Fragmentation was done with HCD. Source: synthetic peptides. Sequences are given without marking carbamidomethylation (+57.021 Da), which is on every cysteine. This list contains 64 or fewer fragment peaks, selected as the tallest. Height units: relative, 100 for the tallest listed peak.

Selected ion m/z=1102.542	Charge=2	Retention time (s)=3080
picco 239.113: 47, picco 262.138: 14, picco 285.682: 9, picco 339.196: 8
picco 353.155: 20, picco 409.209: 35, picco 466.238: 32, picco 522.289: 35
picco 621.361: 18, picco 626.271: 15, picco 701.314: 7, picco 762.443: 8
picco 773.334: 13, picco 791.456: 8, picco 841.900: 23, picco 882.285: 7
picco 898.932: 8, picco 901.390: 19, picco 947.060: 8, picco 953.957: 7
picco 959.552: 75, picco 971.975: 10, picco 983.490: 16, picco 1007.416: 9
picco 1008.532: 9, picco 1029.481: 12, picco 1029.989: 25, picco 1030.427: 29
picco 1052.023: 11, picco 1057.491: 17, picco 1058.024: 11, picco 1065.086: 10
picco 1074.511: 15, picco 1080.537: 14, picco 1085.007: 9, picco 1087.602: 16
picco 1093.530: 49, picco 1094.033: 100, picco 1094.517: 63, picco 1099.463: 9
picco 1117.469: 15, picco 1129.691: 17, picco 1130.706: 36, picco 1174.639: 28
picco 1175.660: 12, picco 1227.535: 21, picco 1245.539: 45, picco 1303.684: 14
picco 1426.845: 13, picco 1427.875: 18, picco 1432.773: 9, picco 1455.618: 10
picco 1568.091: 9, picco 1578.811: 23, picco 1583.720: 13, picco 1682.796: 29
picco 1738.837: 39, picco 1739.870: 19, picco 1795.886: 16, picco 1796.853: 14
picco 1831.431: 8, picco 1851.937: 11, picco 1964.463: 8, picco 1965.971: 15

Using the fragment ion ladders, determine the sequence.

The precursor's neutral mass is 2203.069 Da, given m/z 1102.542 and charge 2+.

Stepping through the y ions from the C-terminus, beginning from water plus a proton (19.018):
y2 262.138: +243.120 = perhaps D + K, or G + W, or R + S (order unknown)
y3 409.209: +147.071 = F
y4 522.289: +113.080 = L/I
y5 621.361: +99.072 = V
y? 959.552: +338.191 = a gap, left open
y? 1087.602: +128.050 = Q
y? 1174.639: +87.037 = S
y? 1303.684: +129.045 = E
y? 1578.811: +275.127 = perhaps F + Q, or K + M(+15.99) (order unknown)
y? 1738.837: +160.026 = C(+57.02)
y? 1851.937: +113.100 = L/I
y? 1965.971: +114.034 = N
The gap from the last y ion to the whole peptide (MH+) is 238.11, which corresponds to perhaps H + T (order unknown)

The b-ion series, read from the N-terminus, with a start of 1.007 (one proton):
b2 239.113: +238.106 = perhaps H + T (order unknown)
b3 353.155: +114.042 = N
b4 466.238: +113.083 = L/I
b5 626.271: +160.033 = C(+57.02)
b6 773.334: +147.063 = F
b7 901.390: +128.056 = Q
b8 1030.427: +129.037 = E
b9 1117.469: +87.042 = S
b10 1245.539: +128.070 = Q
b? 1583.720: +338.181 = a gap, left open
b? 1682.796: +99.076 = V
b? 1795.886: +113.090 = L/I
What remains between the final b ion and the whole peptide (MH+, less water)? 390.18 = a gap, left open

Sequence with mass gaps: (238.106 Da)NLCFQESQ(338.181 Da)VLF(243.120 Da). L stands for leucine or isoleucine, which have the same mass.

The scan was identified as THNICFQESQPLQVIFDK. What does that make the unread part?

- TH: calculated 238.107, observed 238.106
- PLQ: calculated 338.195, observed 338.181
- DK: calculated 243.122, observed 243.120
Whole peptide: calculated 2203.073 Da, measured 2203.069.

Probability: 99%
Peak annotations: 239.113: b2, 262.138: y2, 353.155: b3, 409.209: y3, 466.238: b4, 522.289: y4, 621.361: y5, 626.271: b5, 773.334: b6, 841.900: b14 2+, 901.390: b7, 959.552: y8, 971.975: b16 2+, 983.490: y16 2+, 1029.481: b17 2+, 1029.989: b17 2+ 13C, 1030.427: b8, 1052.023: y17 2+, 1087.602: y9, 1093.530: precursor-H2O 2+, 1094.033: precursor-NH3 2+, 1099.463: b9-H2O, 1117.469: b9, 1174.639: y10, 1227.535: b10-H2O, 1245.539: b10, 1303.684: y11, 1578.811: y13, 1583.720: b13, 1682.796: b14, 1738.837: y14, 1795.886: b15, 1851.937: y15, 1965.971: y16